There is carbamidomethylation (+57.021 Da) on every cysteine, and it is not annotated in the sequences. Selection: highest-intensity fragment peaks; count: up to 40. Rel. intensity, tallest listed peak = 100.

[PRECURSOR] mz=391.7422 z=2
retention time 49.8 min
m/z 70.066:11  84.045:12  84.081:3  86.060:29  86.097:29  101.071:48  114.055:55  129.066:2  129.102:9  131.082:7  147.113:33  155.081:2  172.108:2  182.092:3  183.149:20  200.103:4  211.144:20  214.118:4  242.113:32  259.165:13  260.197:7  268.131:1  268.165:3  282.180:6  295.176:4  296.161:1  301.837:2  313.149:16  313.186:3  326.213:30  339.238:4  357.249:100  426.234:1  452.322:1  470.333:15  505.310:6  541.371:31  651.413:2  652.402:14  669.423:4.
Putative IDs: {"(ac)-AQALPIK": "99%"}
Elemental formula: C36H63N9O10; Error: +0.1 ppm; Explained intensity: 87%; Cleavages seen: 6 of 6; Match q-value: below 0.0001; Protein: Clathrin heavy chain (SMACR_05963, A0A8S8ZQY1); Residues: 2-8; Species: Sordaria macrospora; Measured neutral mass: 781.470 Da; Order not shown by the fragments: none
What each peak is: 357.25 y3 | 114.06 b1 | 101.07 imm(Q) | 147.11 y1 | 242.11 b2 | 541.37 y5 | 86.06 a1 | 86.10 imm(L/I) | 183.15 int(LP-CO) | 211.14 int(LP) | 313.15 b3 | 470.33 y4 | 652.40 y6-NH3 | 84.05 imm(Q-NH3) | 70.07 imm(P) | 129.10 y1-H2O | 260.20 y2 | 282.18 int(ALP) | 214.12 a2 | 200.10 int(QA) | 669.42 y6 | 339.24 y3-H2O | 84.08 imm(K-NH3) | 313.19 int(QAL) | 172.11 int(QA-CO) | 452.32 y4-H2O | 426.23 b4

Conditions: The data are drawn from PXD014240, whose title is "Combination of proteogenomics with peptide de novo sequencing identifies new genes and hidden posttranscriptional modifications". The sample was obtained from Sordaria macrospora. Conditions of this sample: strain: R19027 (wild type); genotype: wild type; genome: PRJNA391581; material: mycelium; time: 7 days; medium: BMM liquid medium; method: trypsin digestion, pH 8. Peptides were generated by digestion with trypsin.